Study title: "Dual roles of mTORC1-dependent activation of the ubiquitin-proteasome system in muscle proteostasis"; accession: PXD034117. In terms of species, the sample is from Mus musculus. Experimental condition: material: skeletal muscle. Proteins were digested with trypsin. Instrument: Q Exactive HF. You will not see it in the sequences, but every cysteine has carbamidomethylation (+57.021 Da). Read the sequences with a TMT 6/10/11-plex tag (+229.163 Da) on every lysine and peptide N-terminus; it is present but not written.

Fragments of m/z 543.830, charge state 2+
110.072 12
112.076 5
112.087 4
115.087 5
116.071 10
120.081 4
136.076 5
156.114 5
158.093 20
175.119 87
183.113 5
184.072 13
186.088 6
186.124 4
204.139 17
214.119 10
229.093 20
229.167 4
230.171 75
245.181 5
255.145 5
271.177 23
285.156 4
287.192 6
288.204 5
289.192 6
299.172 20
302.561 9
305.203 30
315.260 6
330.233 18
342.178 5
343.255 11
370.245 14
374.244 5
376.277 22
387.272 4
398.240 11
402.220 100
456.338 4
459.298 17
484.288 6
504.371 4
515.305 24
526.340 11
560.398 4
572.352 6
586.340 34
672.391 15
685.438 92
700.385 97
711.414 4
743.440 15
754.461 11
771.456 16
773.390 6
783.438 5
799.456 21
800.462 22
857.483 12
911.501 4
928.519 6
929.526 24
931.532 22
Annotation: 402.220 is b2, 700.385 is b5, 685.438 is y6, 175.119 is y1, 230.171 is cleaved tag, 586.340 is b4, 515.305 is b3, 271.177 is y2-NH3, 800.462 is y7, 799.456 is b6, 299.172 is internal LAN, 158.093 is y1-NH3, 771.456 is a6, 672.391 is a5, 370.245 is y3-NH3, 398.240 is internal LANV, 214.119 is internal NV, 186.088 is internal AN, 287.192 is b1, 572.352 is y5, 484.288 is y4-NH3, 288.204 is y2, 783.438 is y7-NH3, 186.124 is internal NV-CO, 387.272 is y3, 112.087 is immonium R-NH3, 285.156 is internal ANV
ID: GN(+0.98)LANVIR
Probability: 0.99
Lower-ranked matches: none in contention
Modifications: deamidation on N2
Chemical formula: C44[13C]4H84N13[15N]O14
Share of listed intensity explained: 66%
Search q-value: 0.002